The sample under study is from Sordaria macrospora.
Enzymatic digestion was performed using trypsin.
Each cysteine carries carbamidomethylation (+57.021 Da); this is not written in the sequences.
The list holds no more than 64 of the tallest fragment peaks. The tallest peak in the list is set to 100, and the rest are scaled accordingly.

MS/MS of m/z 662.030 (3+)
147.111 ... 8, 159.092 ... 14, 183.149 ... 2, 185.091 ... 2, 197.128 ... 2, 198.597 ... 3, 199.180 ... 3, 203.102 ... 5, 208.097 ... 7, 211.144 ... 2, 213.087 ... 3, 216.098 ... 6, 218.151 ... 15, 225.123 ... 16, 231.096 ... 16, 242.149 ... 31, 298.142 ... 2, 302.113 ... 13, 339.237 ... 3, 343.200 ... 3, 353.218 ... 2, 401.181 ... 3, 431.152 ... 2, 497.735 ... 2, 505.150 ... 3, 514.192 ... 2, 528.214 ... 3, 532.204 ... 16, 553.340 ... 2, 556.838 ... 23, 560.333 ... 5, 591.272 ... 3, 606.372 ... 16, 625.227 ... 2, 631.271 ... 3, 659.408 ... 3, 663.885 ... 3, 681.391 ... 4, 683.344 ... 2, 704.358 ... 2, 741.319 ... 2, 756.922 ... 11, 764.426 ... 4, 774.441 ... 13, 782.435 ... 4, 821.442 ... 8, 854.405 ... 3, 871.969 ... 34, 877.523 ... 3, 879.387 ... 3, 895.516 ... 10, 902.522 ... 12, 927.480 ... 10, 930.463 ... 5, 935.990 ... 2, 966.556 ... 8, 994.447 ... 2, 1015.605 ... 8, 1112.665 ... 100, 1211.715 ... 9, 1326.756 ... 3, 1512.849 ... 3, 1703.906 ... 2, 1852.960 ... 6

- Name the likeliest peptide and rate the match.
    LQTEWDVPLKDVQTIAK [very strong, 99%]

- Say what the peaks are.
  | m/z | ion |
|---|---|
| 1112.665 | y10 |
| 871.969 | y15²⁺ |
| 242.149 | b2 |
| 556.838 | y10²⁺ |
| 231.096 | internal TE |
| 532.204 | internal TEWD |
| 225.123 | b2-NH3 |
| 606.372 | y11²⁺ |
| 218.151 | y2 |
| 159.092 | imm. W |
| 774.441 | y7 |
| 302.113 | internal WD |
| 902.522 | y8 |
| 756.922 | y13²⁺ |
| 927.480 | y16-NH3²⁺ |
| 1211.715 | y11 |
| 821.442 | y14²⁺ |
| 147.111 | y1 |
| 1015.605 | y9 |
| 1852.960 | y16-H2O |
| 203.102 | internal TE-CO |
| 560.333 | y5 |
| 681.391 | internal PLKDVQ |
| 663.885 | y12²⁺ |
| 343.200 | b3 |
| 659.408 | y6 |
| 1326.756 | y12 |
| 339.237 | internal PLK |
| 1512.849 | y13 |
| 213.087 | internal TE-H2O |
| 401.181 | internal WDV |
| 854.405 | b7-H2O |
| 935.990 | y16²⁺ |
| 211.144 | internal PL |
| 197.128 | internal VP |
| 704.358 | b12-NH3²⁺ |
| 431.152 | internal EWD |
| 183.149 | internal PL-CO |

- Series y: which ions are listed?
  y1, y2, y5, y6, y7, y8, y9, y10, y11, y12, y13, y14, y15 and y16.

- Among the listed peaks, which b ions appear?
  b2 and b3.